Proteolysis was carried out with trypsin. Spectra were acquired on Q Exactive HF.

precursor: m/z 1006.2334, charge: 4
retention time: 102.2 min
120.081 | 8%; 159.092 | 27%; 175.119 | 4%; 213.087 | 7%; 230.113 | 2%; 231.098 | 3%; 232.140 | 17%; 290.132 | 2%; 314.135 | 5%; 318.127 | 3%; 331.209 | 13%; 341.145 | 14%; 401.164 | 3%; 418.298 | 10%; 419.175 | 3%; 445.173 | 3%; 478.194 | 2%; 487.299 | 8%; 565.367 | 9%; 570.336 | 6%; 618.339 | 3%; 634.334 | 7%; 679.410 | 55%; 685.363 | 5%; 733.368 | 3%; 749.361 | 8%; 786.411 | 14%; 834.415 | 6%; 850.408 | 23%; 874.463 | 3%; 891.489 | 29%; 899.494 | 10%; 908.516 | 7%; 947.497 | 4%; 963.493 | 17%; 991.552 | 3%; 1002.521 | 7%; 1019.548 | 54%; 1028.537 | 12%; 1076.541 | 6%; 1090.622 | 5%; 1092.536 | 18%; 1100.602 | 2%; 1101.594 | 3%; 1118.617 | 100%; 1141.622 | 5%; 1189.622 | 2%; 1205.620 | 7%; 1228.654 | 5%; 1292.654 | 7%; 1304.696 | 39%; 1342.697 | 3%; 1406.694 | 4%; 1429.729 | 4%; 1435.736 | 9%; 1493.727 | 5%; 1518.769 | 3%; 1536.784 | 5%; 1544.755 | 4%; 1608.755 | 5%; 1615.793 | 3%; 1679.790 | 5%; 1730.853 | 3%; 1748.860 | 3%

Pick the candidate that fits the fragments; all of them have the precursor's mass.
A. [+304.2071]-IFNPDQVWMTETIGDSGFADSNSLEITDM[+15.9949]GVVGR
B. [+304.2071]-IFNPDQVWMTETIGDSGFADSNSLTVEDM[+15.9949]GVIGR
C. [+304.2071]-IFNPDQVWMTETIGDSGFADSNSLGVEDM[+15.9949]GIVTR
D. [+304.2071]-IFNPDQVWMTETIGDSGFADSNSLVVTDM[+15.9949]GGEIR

[+304.2071]-IFNPDQVWMTETIGDSGFADSNSLEITDM[+15.9949]GVVGR, candidate A.

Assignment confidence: 99%
Fragment assignments:
imm. F	120.081
imm. W	159.092
y1+	175.119
int(PD)	213.087
int(TE)	231.098
y2+	232.140
int(WM-CO)	290.132
int(WM)	318.127
y3+	331.209
int(PDQ)	341.145
int(WMT-H2O)	401.164
b1+	418.298
int(WMT)	419.175
y5+	487.299
b2+	565.367
y6-CH4SO+	570.336
y6+	634.334
b3+	679.410
y7-CH4SO+	685.363
y7+	749.361
y8-CH4SO+	786.411
y8+	850.408
b5-NH3+	874.463
b5+	891.489
y9-CH4SO+	899.494
y9+	963.493
a6+	991.552
b6-NH3+	1002.521
b6+	1019.548
y10-CH4SO+	1028.537
a7+	1090.622
y10+	1092.536
b7-H2O+	1100.602
b7-NH3+	1101.594
b7+	1118.617
y11-CH4SO+	1141.622
y11+	1205.620
y12-CH4SO+	1228.654
y12+	1292.654
b8+	1304.696
y13-CH4SO+	1342.697
y13+	1406.694
y14-CH4SO+	1429.729
b9+	1435.736
y14+	1493.727
b10-H2O+	1518.769
b10+	1536.784
y15-CH4SO+	1544.755
y15+	1608.755
y16-CH4SO+	1615.793
y16+	1679.790
b12-H2O+	1748.860